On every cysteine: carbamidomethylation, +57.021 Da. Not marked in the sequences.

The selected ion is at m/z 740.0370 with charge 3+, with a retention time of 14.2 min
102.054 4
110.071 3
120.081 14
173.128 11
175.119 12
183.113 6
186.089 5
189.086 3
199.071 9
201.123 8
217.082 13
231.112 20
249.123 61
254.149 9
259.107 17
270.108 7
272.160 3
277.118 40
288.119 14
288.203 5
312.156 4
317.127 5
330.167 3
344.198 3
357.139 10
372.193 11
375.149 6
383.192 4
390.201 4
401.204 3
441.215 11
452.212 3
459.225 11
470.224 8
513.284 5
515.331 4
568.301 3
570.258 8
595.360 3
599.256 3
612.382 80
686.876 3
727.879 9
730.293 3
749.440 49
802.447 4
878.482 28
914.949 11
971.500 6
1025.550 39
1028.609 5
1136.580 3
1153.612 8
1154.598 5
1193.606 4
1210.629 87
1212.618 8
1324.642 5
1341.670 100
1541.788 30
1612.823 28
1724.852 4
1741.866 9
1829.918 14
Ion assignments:
102.054  a1
110.071  H immonium
120.081  F immonium
173.128  internal LS-CO
175.119  y1
183.113  internal LS-H2O
186.089  internal GQ
189.086  internal SE-CO
199.071  internal SE-H2O
201.123  internal LS
217.082  internal SE
249.123  a2
254.149  internal ASI-H2O
259.107  b2-H2O
270.108  internal SEA-H2O
272.160  internal ASI
277.118  b2
288.119  internal SEA
288.203  y2
312.156  internal LSE-H2O
317.127  internal MGQ
330.167  internal LSE
372.193  b3-H2O
375.149  internal SEAS
390.201  b3
401.204  internal LSEA
459.225  b4-H2O
513.284  y8++
515.331  y4
568.301  y9-H2O++
595.360  y5-NH3
612.382  y5
727.879  y12++
749.440  y6
878.482  y7
914.949  y16++
971.500  y17++
1025.550  y8
1136.580  y9-NH3
1153.612  y9
1193.606  y10-NH3
1210.629  y10
1324.642  y11-NH3
1341.670  y11
1541.788  y13
1612.823  y14
1724.852  y15-NH3
1741.866  y15
Ranked matches:
* EFLSEASIMGQFEHPNIIR (prob. 99%)
Mods: none; Bonds covered: 16 of 18; Observed mass: 2217.089 Da; Stretches of unproven order: E1-F2, N16-I17

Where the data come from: Proteolysis: trypsin. Instrument | Orbitrap Fusion Lumos.